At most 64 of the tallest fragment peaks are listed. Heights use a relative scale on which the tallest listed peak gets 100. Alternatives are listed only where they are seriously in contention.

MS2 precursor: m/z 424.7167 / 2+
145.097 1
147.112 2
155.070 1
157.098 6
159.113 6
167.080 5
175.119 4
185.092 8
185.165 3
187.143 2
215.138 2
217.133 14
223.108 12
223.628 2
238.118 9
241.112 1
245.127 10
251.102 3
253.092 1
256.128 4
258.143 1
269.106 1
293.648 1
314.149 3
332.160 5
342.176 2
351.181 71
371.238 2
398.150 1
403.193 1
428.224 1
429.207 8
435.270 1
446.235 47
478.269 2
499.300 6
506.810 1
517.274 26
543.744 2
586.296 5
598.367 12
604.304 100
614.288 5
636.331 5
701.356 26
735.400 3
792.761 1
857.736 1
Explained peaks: 175.119: y1, 446.235: y4, 517.274: y5, 604.304: y6, 701.356: y7, 351.181: y7++, 245.127: b2, 332.160: b3, 403.193: b4, 428.224: y4-H2O, 429.207: y4-NH3, 586.296: y6-H2O, 293.648: y6-H2O++, 342.176: y7-H2O++, 314.149: b3-H2O, 217.133: a2, 157.098: PS-CO internal, 167.080: PS-H2O internal, 185.092: PS internal, 238.118: PSA-H2O internal, 256.128: PSA internal
Candidates, best first:
1. FPSAPSSR, 99%
PTMs: none
Calculated mass: 847.4188 Da
Matched intensity: 81%
Backbone bonds with an ion: 5 of 7
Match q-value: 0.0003
Observed mass: 847.419 Da
Residues the ladder does not order: P5-S7

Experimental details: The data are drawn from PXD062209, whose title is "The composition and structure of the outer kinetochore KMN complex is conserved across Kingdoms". Source species: Arabidopsis thaliana. Affinity purification coupled to mass spectrometry in Arabidopsis cell suspension cultures was used to define the composition of the outer kinetochore KMN complex in plants. DSN1, CSM1 (N- and C-terminal GSrhino fusions) and KNL1 (N-terminal fusion) served as baits, each purified in triplicate. Interactors were filtered against a large control AP-MS dataset of non-related baits. Protein digestion was performed with trypsin. The instrument was Q Exactive.